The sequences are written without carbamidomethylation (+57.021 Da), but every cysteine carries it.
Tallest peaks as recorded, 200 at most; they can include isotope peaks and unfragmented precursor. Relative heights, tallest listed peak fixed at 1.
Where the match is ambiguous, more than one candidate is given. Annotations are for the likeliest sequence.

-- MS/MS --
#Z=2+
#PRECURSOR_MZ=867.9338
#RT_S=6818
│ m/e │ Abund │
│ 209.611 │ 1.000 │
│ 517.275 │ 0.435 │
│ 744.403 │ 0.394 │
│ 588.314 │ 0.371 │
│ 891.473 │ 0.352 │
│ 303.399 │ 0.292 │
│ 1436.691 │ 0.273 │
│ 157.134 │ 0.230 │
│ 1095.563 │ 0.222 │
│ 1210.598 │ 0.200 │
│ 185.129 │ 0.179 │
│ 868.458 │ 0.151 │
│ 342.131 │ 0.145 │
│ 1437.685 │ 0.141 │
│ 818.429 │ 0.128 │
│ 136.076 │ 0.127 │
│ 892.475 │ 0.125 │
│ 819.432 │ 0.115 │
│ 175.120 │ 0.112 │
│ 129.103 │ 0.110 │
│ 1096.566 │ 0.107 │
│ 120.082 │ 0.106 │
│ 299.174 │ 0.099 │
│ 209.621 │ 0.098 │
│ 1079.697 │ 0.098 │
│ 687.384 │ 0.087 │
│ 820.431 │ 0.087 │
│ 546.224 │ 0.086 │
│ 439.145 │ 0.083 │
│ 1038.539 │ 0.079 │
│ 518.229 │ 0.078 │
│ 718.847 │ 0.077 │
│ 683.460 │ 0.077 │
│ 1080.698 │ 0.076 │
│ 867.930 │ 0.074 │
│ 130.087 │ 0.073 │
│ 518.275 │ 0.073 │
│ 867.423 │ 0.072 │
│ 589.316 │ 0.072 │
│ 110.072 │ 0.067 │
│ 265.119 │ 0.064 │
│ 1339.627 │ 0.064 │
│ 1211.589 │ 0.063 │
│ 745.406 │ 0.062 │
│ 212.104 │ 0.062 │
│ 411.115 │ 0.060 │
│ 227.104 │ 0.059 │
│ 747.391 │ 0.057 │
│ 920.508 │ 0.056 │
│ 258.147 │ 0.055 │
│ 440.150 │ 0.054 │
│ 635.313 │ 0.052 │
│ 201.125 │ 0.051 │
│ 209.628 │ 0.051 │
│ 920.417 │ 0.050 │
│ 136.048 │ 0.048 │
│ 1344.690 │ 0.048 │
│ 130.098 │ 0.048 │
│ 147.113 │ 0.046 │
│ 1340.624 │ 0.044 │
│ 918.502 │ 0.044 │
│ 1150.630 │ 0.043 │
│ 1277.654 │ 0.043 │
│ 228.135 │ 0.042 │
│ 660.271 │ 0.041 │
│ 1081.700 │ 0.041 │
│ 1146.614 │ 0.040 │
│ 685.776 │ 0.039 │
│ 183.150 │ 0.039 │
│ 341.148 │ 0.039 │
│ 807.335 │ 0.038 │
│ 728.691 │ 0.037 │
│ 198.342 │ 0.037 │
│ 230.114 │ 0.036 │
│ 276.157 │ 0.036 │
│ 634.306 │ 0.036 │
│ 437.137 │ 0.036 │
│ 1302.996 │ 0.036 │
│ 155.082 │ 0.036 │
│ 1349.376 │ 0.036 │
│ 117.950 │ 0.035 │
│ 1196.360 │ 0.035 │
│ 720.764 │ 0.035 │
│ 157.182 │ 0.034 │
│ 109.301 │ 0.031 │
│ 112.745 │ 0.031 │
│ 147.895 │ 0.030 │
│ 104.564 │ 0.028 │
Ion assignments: 175.120 is y(1) +R; 517.275 is y(5); 588.314 is y(6) +A; 687.384 is y(7) +V; 744.403 is y(8) +G; 891.473 is y(9) +F; 1038.539 is y(10) +F; 1095.563 is y(11) +G; 1210.598 is y(12) +N(deam); 1339.627 is y(13) +E; 1436.691 is y(14) +P; 718.847 is y(14)^2+; 185.129 is b(2) +AI; 299.174 is b(3) +N; 157.134 is a(2); 867.930 is precursor^2+; 155.082 is internal-PG; 212.104 is internal-NP; 227.104 is internal-PE; 228.135 is internal-IN; 341.148 is internal-NPE; 342.131 is internal-PEN(deam); 546.224 is internal-PEN(deam)GF; 120.082 is F immonium; 518.275 is y(5) M+1; 589.316 is y(6) M+1; 745.406 is y(8) M+1; 892.475 is y(9) M+1; 1096.566 is y(11) M+1; 1340.624 is y(13) M+1; 1437.685 is y(14) M+1
Putative peptide: AINPEN(deam)GFFGVAPGTSR
Assignment confidence: 99%
Mods: deamidation on N6
Elemental formula: C77H115N21O25
Monoisotopic mass: 1733.8373 Da
Precursor error: +9.1 ppm
Explained intensity: 50%
Backbone bonds with an ion: 12 of 16
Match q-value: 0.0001
Taxon: Drosophila melanogaster
Neutral mass: 1733.853 Da

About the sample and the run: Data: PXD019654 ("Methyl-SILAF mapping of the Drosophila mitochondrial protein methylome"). The sample material stems from Drosophila melanogaster. Peptides were produced with trypsin as the protease. Fragmentation method: HCD.